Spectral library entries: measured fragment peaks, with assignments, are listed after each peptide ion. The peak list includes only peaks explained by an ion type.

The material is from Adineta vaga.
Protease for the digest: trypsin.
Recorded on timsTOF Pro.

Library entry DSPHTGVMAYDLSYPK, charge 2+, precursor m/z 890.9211
mz: 244.1619; i: 35.3; ion: y2 | mz: 437.1800; i: 45.0; ion: b4
mz: 538.2303; i: 49.8; ion: b5 | mz: 595.2499; i: 20.7; ion: b6
mz: 607.3470; i: 50.6; ion: y5 | mz: 644.2894; i: 14.1; ion: b12^2+
mz: 694.3076; i: 31.0; ion: b7 | mz: 789.8841; i: 56.4; ion: y14^2+
mz: 790.3901; i: 74.9; ion: y14^2+ 13C | mz: 881.9091; i: 40.0; ion: parent-18^2+
mz: 882.4180; i: 100.0; ion: parent-17^2+ | mz: 956.4703; i: 15.4; ion: y8
mz: 1087.5151; i: 16.5; ion: y9 | mz: 1243.5975; i: 14.0; ion: y11
Confidence: near certain

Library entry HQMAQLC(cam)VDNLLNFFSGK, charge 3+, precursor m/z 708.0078
mz: 248.1134; i: 7.2; ion: b2-18 | mz: 355.1735; i: 9.7; ion: b6^2+
mz: 435.1922; i: 10.6; ion: b7^2+ | mz: 438.2316; i: 24.0; ion: y4
mz: 459.2004; i: 9.7; ion: internal QMAQ | mz: 468.2036; i: 27.2; ion: b4
mz: 596.2630; i: 100.0; ion: b5 | mz: 599.2587; i: 30.3; ion: b10^2+
mz: 655.8028; i: 61.8; ion: b11^2+ | mz: 692.3250; i: 13.4; ion: b6-17
mz: 699.3503; i: 56.2; ion: y6 | mz: 702.3385; i: 9.5; ion: parent-17^3+
mz: 763.8952; i: 7.2; ion: y13^2+ | mz: 812.4318; i: 80.2; ion: y7
mz: 869.3783; i: 30.1; ion: b7 | mz: 925.5164; i: 11.3; ion: y8
mz: 968.4435; i: 43.8; ion: b8 | mz: 1039.5653; i: 11.5; ion: y9
mz: 1137.5521; i: 10.2; ion: y10-17 | mz: 1154.5878; i: 35.1; ion: y10
mz: 1197.5096; i: 7.3; ion: b10 | mz: 1253.6670; i: 9.5; ion: y11
Confidence: near certain

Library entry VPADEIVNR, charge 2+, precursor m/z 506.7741
mz: 272.1384; i: 1.9; ion: y2-17 | mz: 284.1244; i: 2.0; ion: internal PAD
mz: 289.1610; i: 2.7; ion: y2 | mz: 388.2311; i: 11.4; ion: y3
mz: 413.1682; i: 8.5; ion: internal PADE | mz: 448.2385; i: 3.9; ion: y8-18^2+
mz: 448.7338; i: 2.0; ion: y8-17^2+ | mz: 457.2418; i: 67.9; ion: y8^2+
mz: 484.2842; i: 1.8; ion: y4-17 | mz: 498.2643; i: 2.4; ion: parent-17^2+
mz: 501.3149; i: 20.1; ion: y4 | mz: 512.2379; i: 3.0; ion: b5
mz: 526.2515; i: 6.9; ion: internal PADEI | mz: 612.3452; i: 1.6; ion: y5-18
mz: 630.3607; i: 28.2; ion: y5 | mz: 727.3746; i: 2.2; ion: y6-18
mz: 728.3551; i: 4.8; ion: y6-17 | mz: 745.3846; i: 63.9; ion: y6
mz: 799.3867; i: 2.5; ion: y7-17 | mz: 816.4203; i: 100.0; ion: y7
mz: 895.4584; i: 3.0; ion: y8-18 | mz: 913.4746; i: 34.8; ion: y8
Confidence: near certain

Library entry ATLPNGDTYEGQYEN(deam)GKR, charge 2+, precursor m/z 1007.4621
mz: 360.2387; i: 18.7; ion: y3 | mz: 475.2623; i: 30.6; ion: y4
mz: 554.2954; i: 7.7; ion: b6 | mz: 669.3229; i: 15.9; ion: b7
mz: 753.3524; i: 7.6; ion: b8-17 | mz: 767.3698; i: 16.3; ion: y6
mz: 816.3654; i: 7.0; ion: y14^2+ | mz: 855.8865; i: 7.0; ion: y15-18^2+
mz: 864.8773; i: 100.0; ion: y15^2+ | mz: 912.9026; i: 12.6; ion: y16-17^2+
mz: 921.4165; i: 19.8; ion: y16^2+ | mz: 933.4222; i: 9.6; ion: b9
mz: 952.4489; i: 21.2; ion: y8 | mz: 998.9459; i: 35.2; ion: parent-17^2+
mz: 1045.4623; i: 8.1; ion: b10-17 | mz: 1064.4781; i: 5.5; ion: y9-17
mz: 1081.4950; i: 13.4; ion: y9 | mz: 1244.5491; i: 6.2; ion: y10
mz: 1539.6434; i: 5.6; ion: b14
Confidence: near certain

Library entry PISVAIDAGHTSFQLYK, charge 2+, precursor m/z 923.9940
mz: 229.1186; i: 6.2; ion: internal ID | mz: 280.1628; i: 15.0; ion: b3-18
mz: 298.1758; i: 28.6; ion: b3 | mz: 310.1756; i: 20.9; ion: y2
mz: 369.2519; i: 19.2; ion: a4 | mz: 371.2305; i: 9.6; ion: internal ISVA
mz: 379.2378; i: 35.1; ion: b4-18 | mz: 397.2464; i: 53.9; ion: b4
mz: 399.2253; i: 11.8; ion: internal VAID | mz: 423.2591; i: 20.9; ion: y3
mz: 440.2846; i: 16.0; ion: a5 | mz: 450.2739; i: 20.1; ion: b5-18
mz: 468.2812; i: 100.0; ion: b5 | mz: 551.3159; i: 29.2; ion: y4
mz: 576.2919; i: 8.0; ion: y10^2+ | mz: 581.3680; i: 56.0; ion: b6
mz: 678.3744; i: 10.3; ion: b7-18 | mz: 690.3481; i: 28.8; ion: y12^2+
mz: 696.3878; i: 55.4; ion: b7 | mz: 698.3867; i: 29.7; ion: y5
mz: 703.8534; i: 9.0; ion: b14-18^2+ | mz: 712.8647; i: 35.5; ion: b14^2+
mz: 767.4328; i: 7.5; ion: b8 | mz: 769.3948; i: 13.6; ion: b15^2+
mz: 775.3996; i: 20.6; ion: y14^2+ | mz: 785.4178; i: 22.6; ion: y6
mz: 809.9144; i: 9.5; ion: y15-18^2+ | mz: 818.9220; i: 57.5; ion: y15^2+
mz: 875.4594; i: 11.1; ion: y16^2+ | mz: 875.9608; i: 15.2; ion: y16^2+ 13C
mz: 886.4620; i: 21.8; ion: y7 | mz: 914.9857; i: 21.8; ion: parent-18^2+
mz: 915.4845; i: 29.3; ion: parent-17^2+ | mz: 961.5153; i: 10.2; ion: b10
mz: 1023.5197; i: 33.7; ion: y8 | mz: 1080.5441; i: 19.5; ion: y9
mz: 1151.5826; i: 39.5; ion: y10 | mz: 1248.6046; i: 10.9; ion: y11-18
mz: 1266.6130; i: 51.4; ion: y11 | mz: 1379.7087; i: 13.5; ion: y12
mz: 1424.7064; i: 7.9; ion: b14 | mz: 1450.7286; i: 17.7; ion: y13
Confidence: near certain

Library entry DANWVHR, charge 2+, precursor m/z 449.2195
mz: 299.1687; i: 9.1; ion: y4^2+ | mz: 301.1141; i: 31.1; ion: b3
mz: 312.1765; i: 39.6; ion: y2 | mz: 372.1667; i: 5.8; ion: internal ANW
mz: 383.1939; i: 8.4; ion: y6-17^2+ | mz: 411.2471; i: 100.0; ion: y3
mz: 423.2147; i: 6.4; ion: internal WVH | mz: 440.7101; i: 14.4; ion: parent-17^2+
mz: 487.1961; i: 14.0; ion: b4 | mz: 597.3251; i: 98.4; ion: y4
mz: 694.3453; i: 37.4; ion: y5-17 | mz: 711.3699; i: 61.1; ion: y5
mz: 782.4060; i: 5.7; ion: y6
Confidence: near certain